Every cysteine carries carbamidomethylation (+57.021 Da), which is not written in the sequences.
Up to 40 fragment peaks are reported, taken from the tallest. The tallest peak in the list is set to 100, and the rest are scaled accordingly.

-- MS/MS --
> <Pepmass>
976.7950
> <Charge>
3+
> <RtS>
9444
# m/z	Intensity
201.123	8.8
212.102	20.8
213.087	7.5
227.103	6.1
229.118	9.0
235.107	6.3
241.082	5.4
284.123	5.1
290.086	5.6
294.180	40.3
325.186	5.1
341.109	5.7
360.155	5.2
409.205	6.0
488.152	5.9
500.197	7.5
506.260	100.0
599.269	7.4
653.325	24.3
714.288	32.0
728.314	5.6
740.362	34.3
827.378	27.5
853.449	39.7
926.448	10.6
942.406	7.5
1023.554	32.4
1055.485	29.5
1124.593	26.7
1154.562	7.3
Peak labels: y2 +FK 294.180, y3 +D 409.205, y4 +P 506.260, y5 +F 653.325, y6 +S 740.362, y7 +I 853.449, y9 +GI 1023.554, y10 +T 1124.593, b2 +ID 229.118, b6 599.269, b7 +E 728.314, b8 +V 827.378, b9 +D 942.406, b10 +I 1055.485, b11 +V 1154.562, a2 201.123, int(DP) 213.087, int(PE) 227.103, int(SF) 235.107, int(PEG) 284.123, int(FPD) 360.155, int(PEGSE) 500.197
Possible peptides:
1. IDPEGSEVDIVEENDYTGIISFPDFK (confidence 99%)
Molecular formula: C131H194N28O48 | Monoisotopic mass: 2927.3600 Da | Precursor error: +1.1 ppm | Matched intensity: 83% | Backbone bonds with an ion: 15 of 25 | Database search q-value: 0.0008 | Observed mass: 2927.363 Da | Stretches of unproven order: I1-D2, P3-S6, E12-Y16, G18-I19, F25-K26

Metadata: Protein cleavage by trypsin. Spectra were acquired on Q Exactive Plus.